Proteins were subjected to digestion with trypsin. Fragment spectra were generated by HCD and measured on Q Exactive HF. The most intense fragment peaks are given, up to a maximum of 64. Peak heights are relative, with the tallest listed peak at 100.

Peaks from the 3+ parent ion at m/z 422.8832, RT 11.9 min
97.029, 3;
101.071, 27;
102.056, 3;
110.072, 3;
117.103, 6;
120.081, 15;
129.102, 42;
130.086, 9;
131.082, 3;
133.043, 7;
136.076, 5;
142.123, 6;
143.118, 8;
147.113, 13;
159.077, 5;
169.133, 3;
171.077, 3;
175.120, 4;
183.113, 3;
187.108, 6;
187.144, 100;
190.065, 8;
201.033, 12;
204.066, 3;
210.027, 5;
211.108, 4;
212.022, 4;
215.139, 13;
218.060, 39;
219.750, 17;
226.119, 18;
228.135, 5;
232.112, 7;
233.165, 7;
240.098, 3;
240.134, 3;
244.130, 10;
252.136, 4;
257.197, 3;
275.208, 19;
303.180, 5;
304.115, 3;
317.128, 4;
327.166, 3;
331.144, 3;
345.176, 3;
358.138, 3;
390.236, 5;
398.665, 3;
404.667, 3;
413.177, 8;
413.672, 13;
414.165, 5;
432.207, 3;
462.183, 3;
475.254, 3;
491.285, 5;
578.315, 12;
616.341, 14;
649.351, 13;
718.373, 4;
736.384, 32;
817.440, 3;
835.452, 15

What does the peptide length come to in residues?
A total of 12 residues.

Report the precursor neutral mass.
Multiplying (m/z − 1.00728) by 3 gives a neutral mass of 1265.628 Da.

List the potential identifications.
TLGC[Carbamidomethyl]VSASTDKK - 0.99

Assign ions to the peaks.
[(129.102, "y1-H2O"), (130.086, "y1-NH3"), (133.043, "immonium C(cam)"), (147.113, "y1"), (187.108, "y3-NH3 2+"), (187.144, "a2"), (215.139, "b2"), (257.197, "y2-H2O"), (275.208, "y2"), (304.115, "internal-STD"), (317.128, "internal-GC[Carbamidomethyl]V"), (327.166, "internal-TDK-H2O"), (331.144, "internal-LGC[Carbamidomethyl]"), (345.176, "internal-TDK"), (390.236, "y3"), (432.207, "internal-STDK"), (491.285, "y4"), (578.315, "y5"), (649.351, "y6"), (718.373, "y7-H2O"), (736.384, "y7"), (817.440, "y8-H2O"), (835.452, "y8")]

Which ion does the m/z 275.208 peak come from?
You are looking at y2 at m/z 275.208, which corresponds to the last 2 residues (KK), charge 1+.